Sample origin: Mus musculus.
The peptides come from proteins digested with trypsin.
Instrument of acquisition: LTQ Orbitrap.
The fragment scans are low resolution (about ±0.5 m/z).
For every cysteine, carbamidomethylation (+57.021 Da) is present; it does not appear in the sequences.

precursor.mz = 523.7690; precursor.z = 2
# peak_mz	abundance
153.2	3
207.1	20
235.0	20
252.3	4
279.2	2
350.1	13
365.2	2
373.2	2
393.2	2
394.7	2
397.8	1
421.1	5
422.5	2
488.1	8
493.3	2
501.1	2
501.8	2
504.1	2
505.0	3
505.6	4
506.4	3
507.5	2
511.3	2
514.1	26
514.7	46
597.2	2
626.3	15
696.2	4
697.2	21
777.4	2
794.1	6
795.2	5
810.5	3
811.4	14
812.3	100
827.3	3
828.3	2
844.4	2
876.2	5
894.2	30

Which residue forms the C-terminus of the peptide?
Lysine, written K.

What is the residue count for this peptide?
A total of 9 residues.

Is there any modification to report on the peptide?
Yes, as follows: a heavy SILAC label on K9.

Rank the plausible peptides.
AYDATCLVK(+6.02) 0.99

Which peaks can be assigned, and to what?
812.3 y7+, 514.7 parent-H2O++, 894.2 b8+, 697.2 y6+, 235.0 b2+, 207.1 a2+, 626.3 y5+, 350.1 b3+, 876.2 b8-H2O+, 421.1 b4+, 252.3 y2+, 153.2 y1+, 504.1 b5-H2O+, 777.4 b7-H2O+, 365.2 y3+

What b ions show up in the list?
b2, b3, b4 and b8.

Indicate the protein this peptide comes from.
S-formylglutathione hydrolase (Esd, Q9R0P3), residues 201 to 209.

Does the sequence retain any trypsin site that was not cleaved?
Zero.

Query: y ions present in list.
y1, y2, y3, y5, y6 and y7.